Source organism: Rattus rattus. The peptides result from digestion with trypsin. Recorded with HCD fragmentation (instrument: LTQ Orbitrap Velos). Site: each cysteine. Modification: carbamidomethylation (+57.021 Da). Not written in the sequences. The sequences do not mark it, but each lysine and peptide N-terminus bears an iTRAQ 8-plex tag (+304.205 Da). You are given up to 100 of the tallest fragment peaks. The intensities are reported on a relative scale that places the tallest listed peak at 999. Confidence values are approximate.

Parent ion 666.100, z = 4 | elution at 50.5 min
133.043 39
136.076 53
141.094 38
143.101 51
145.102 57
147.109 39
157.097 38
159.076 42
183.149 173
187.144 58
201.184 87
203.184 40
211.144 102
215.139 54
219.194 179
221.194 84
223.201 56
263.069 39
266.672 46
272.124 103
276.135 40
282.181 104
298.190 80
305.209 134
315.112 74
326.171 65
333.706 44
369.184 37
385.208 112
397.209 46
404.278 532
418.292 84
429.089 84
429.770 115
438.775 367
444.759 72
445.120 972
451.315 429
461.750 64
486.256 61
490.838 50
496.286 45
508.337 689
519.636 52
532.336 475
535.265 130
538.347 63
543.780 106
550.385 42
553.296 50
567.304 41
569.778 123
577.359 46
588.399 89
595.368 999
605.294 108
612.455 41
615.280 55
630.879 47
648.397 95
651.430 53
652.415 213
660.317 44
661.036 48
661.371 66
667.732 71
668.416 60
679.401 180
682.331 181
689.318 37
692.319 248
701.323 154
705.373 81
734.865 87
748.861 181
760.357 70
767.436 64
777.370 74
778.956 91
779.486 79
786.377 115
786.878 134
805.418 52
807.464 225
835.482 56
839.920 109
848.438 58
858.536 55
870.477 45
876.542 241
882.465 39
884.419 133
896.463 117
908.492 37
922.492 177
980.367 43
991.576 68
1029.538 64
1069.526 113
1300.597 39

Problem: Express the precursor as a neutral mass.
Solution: Evaluating 4 × (m/z − 1.00728) gives 2660.371 Da.

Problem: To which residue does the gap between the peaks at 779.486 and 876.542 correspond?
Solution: The residue mass of proline (P) is 97.053, which matches the gap of 97.056.

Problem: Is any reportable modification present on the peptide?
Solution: The answer is yes: oxidation on M6.

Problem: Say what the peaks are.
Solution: y1 451.315; y2 508.337; y3 595.368; y3²⁺ 298.190; y4²⁺ 333.706; y5 779.486; y6 876.542; y6²⁺ 438.775; y7 991.576; y7²⁺ 496.286; y10²⁺ 630.879; b1 404.278; b2 532.336; b3 679.401; b4 807.464; b5 922.492; b6 1069.526; b8 1300.597; y3-H2O 577.359; y4-H2O 648.397; y6-H2O 858.536; y6-H2O²⁺ 429.770; internal-GV 157.097; internal-AS 159.076; internal-PL-CO 183.149; internal-TI-CO 187.144; internal-PL 211.144; internal-TI 215.139; internal-DM(ox) 263.069; internal-GVD 272.124; internal-QF 276.135; internal-PLA 282.181; internal-DPL 326.171; internal-IGVD 385.208; internal-DPLA 397.209; imm(C(cam)) 133.043; tag ion 305.209

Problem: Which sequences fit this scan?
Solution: VQFQDM(ox)CATIGVDPLASGK
Confidence: 99%
Lower-ranked matches: none in contention

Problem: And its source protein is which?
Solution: Vacuolar-sorting protein SNF8 (Snf8, Q5RK19, Rattus norvegicus), residues 66 to 84.

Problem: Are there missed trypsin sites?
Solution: No, none.